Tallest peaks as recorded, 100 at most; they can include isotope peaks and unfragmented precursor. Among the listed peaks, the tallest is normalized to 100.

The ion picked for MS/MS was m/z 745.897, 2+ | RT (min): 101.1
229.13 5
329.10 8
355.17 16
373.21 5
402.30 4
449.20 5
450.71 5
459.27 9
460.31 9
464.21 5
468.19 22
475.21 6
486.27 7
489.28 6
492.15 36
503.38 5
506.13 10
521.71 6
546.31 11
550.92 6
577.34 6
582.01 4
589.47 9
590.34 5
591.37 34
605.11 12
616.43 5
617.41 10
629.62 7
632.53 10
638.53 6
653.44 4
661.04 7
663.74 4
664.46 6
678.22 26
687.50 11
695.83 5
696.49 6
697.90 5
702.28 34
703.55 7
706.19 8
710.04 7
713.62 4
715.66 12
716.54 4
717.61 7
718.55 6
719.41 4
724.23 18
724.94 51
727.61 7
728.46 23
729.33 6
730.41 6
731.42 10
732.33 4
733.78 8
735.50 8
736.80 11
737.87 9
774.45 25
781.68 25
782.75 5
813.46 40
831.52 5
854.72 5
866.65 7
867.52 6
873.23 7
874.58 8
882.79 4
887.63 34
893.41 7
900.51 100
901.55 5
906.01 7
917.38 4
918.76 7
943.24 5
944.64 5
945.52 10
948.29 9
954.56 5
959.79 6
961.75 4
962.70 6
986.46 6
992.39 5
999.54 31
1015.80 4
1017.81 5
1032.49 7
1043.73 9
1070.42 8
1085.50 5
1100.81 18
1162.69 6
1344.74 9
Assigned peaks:
- b3, 329.10
- y9^2+, 450.71
- y4, 459.27
- a4, 464.21
- b4, 492.15
- y5, 546.31
- b5, 591.37
- y6, 617.41
- b6, 678.22
- y13^2+, 695.83
- parent-18^2+, 736.80
- y8, 813.46
- y9, 900.51
- y9 isotope, 901.55
- b9, 945.52
- y10, 999.54
- b10, 1032.49
- b11-18, 1085.50
- y11, 1162.69
- b13, 1344.74
Rank 1: [+43.0058]-GIDYVSPVASAQIK (85%)
Mods: carbamylation on the N-terminus
Calculated mass: 1489.7777 Da
Backbone bonds with an ion: 9 of 13
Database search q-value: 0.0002
Taxon: Bacillus subtilis
Neutral mass: 1489.779 Da
Order not fixed by the main ion series: I2-D3, P7-V8, A11-I13

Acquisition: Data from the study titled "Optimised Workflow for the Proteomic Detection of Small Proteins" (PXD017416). Species: Bacillus subtilis subsp. subtilis str. 168. Experimental condition: strain: 168 trp+; material: cells; extract: Lys-C digest; method: LTQ Orbitrap Elite, CID. Dissociation method: CID. Fragments were measured at unit resolution, so match them within 0.5 m/z.